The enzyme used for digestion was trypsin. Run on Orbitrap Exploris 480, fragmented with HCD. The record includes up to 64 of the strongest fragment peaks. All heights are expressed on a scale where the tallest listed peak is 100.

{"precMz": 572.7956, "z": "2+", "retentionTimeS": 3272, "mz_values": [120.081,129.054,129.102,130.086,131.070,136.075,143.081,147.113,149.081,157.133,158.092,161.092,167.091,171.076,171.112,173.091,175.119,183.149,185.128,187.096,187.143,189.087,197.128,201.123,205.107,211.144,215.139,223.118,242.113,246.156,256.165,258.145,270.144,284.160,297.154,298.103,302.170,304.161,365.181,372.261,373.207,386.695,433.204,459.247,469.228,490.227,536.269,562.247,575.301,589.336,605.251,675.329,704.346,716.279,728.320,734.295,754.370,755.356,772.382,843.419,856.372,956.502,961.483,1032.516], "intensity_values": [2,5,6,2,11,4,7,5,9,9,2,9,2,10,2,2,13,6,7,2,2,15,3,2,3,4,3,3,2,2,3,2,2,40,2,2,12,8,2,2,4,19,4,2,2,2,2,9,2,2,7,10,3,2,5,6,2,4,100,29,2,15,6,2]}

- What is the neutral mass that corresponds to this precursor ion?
  1143.577 Da, the result of (m/z minus 1.00728) times 2.

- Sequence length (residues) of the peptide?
  10 residues in total.

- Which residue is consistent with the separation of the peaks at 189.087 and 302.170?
  They sit 113.083 apart, and that matches leucine or isoleucine (L/I) (residue mass 113.084).

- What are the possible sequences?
  STLAPLEEER
Conf.: confident
Lower-ranked matches: none

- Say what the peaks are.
  int LA-CO 157.133 | y1-NH3 158.092 | a2 161.092 | b2-H2O 171.076 | y1 175.119 | int PL-CO 183.149 | int LA 185.128 | int TL-CO 187.143 | b2 189.087 | int TL-H2O 197.128 | int PL 211.144 | int TL 215.139 | b3-H2O 284.160 | b3 302.170 | y2 304.161 | b4 373.207 | y6^2 386.695 | y3 433.204 | int PLEE 469.228 | y4 562.247 | y5 675.329 | y6-H2O 754.370 | y6-NH3 755.356 | y6 772.382 | y7 843.419 | y8 956.502

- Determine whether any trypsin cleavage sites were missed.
  Missed sites: 0.